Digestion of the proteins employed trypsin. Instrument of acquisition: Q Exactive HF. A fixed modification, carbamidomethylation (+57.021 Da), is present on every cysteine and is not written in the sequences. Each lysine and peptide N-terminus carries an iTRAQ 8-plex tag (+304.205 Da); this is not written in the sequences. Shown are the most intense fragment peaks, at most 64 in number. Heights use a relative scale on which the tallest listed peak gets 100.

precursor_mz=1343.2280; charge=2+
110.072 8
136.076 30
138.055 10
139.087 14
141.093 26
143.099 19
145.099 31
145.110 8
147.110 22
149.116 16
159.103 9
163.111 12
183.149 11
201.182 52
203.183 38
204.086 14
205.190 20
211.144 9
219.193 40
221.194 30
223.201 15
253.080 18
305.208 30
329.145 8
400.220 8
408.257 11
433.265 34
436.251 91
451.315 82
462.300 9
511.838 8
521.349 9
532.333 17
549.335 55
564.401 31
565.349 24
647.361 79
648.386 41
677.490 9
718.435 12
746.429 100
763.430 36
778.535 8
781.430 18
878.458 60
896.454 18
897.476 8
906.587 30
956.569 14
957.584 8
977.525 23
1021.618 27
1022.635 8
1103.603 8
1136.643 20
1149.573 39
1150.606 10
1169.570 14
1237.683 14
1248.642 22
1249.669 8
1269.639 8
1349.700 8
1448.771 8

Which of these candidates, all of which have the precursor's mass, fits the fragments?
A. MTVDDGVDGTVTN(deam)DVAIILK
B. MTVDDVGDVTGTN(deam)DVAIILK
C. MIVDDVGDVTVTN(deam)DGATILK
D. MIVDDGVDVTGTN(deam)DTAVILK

C, that is, MIVDDVGDVTVTN(deam)DGATILK. b and y ions with a match: 4 for A, 4 for B, 17 for C and 10 for D.

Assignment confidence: 0.99
Fragment ions: 408.257 = a1+ | 436.251 = b1+ | 451.315 = y1+ | 549.335 = b2+ | 564.401 = y2+ | 677.490 = y3+ | 763.430 = b4+ | 778.535 = y4+ | 878.458 = b5+ | 906.587 = y6+ | 977.525 = b6+ | 1021.618 = y7+ | 1136.643 = y8+ | 1149.573 = b8+ | 1237.683 = y9+ | 1248.642 = b9+ | 1349.700 = b10+ | 1448.771 = b11+